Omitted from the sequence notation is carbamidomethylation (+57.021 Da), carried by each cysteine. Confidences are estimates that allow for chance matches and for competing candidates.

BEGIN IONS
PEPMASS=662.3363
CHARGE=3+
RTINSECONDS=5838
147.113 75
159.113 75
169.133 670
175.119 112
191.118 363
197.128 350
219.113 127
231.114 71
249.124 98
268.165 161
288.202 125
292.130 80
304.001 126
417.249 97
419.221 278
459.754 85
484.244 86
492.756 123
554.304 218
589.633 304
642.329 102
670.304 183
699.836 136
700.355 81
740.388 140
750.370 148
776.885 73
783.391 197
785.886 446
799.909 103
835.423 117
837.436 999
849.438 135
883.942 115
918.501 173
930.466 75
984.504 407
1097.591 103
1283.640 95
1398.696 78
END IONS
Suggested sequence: AFPVATN[Deamidated]GEIFPWHELR 0.99
Elemental formula: C94H133N23O25
Theoretical neutral mass: 1983.9843 Da
Mass error: +1.4 ppm
Intensity explained: 79%
Cleavages seen: 14 of 16
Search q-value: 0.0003
Protein match: Endoplasmic reticulum aminopeptidase 2 (ERAP2, A6QPT7)
Taxon: Bos taurus
Precursor neutral mass: 1983.987 Da
Assignments: 175.119 y1 | 288.202 y2 | 417.249 y3 | 554.304 y4 | 740.388 y5 | 837.436 y6 | 419.221 y6^2 | 984.504 y7 | 492.756 y7^2 | 1097.591 y8 | 1283.640 y10 | 642.329 y10^2 | 1398.696 y11 | 699.836 y11^2 | 750.370 y12^2 | 785.886 y13^2 | 835.423 y14^2 | 883.942 y15^2 | 589.633 y15^3 | 219.113 b2 | 484.244 y7-NH3^2 | 776.885 y13-H2O^2 | 191.118 a2 | 169.133 internal-PV-CO | 197.128 internal-PV | 268.165 internal-PVA

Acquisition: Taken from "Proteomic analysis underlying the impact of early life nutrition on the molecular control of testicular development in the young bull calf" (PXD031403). Organism of origin: Bos taurus. Recorded for this sample: material: testes parenchyma. The peptides result from digestion with trypsin. The peptide ions were fragmented by HCD; the mass spectrometer was Q Exactive.